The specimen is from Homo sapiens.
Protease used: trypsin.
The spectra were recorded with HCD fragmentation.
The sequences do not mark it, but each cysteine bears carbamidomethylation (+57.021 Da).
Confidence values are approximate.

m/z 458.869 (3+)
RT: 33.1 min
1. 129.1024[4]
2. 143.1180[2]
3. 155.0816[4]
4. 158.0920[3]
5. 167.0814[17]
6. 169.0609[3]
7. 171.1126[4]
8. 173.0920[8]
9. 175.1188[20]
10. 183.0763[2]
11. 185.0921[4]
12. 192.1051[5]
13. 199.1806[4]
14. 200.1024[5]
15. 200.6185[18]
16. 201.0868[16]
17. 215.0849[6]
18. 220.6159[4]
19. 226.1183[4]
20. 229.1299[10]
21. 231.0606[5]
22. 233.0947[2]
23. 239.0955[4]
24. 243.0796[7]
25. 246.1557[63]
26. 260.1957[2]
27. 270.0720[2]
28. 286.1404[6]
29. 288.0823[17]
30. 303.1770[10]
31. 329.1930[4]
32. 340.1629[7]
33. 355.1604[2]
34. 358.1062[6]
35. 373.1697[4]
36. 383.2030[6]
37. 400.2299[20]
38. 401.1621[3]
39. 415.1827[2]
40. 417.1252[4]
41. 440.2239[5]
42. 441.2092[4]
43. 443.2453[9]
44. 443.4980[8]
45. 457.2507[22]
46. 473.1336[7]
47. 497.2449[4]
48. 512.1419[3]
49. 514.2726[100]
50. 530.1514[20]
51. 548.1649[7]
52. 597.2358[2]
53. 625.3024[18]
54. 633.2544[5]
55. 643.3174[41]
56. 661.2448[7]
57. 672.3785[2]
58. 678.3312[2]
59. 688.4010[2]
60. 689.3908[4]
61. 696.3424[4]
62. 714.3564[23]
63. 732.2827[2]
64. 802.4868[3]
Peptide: EMDDGLAEGGPQR
Reliability: firm
Competing matches: none
Mods: none
Monoisotopic mass: 1373.5881 Da
Matched intensity: 72%
Protein: Protein lin-37 homolog (LIN37, Q96GY3)
Measured neutral mass: 1373.585 Da
Annotation: 143.1180 internal GL-CO, 155.0816 internal GP, 158.0920 y1-NH3, 171.1126 internal GL, 173.0920 internal AE-CO, 175.1188 y1, 183.0763 internal AE-H2O, 192.1051 y3-NH3++, 200.6185 y3++, 201.0868 internal AE, 220.6159 y4-NH3++, 226.1183 internal PQ, 229.1299 y4++, 231.0606 internal DD, 233.0947 a2, 243.0796 b2-H2O, 286.1404 internal DGL, 288.0823 internal DDG, 303.1770 y2, 340.1629 internal GGPQ, 358.1062 b3-H2O, 383.2030 y3-NH3, 400.2299 y3, 440.2239 y4-NH3, 457.2507 y4, 473.1336 b4-H2O, 497.2449 y5-NH3, 514.2726 y5, 530.1514 b5-H2O, 548.1649 b5, 625.3024 y6-H2O, 633.2544 a6, 643.3174 y6, 661.2448 b6, 696.3424 y7-H2O, 714.3564 y7, 732.2827 b7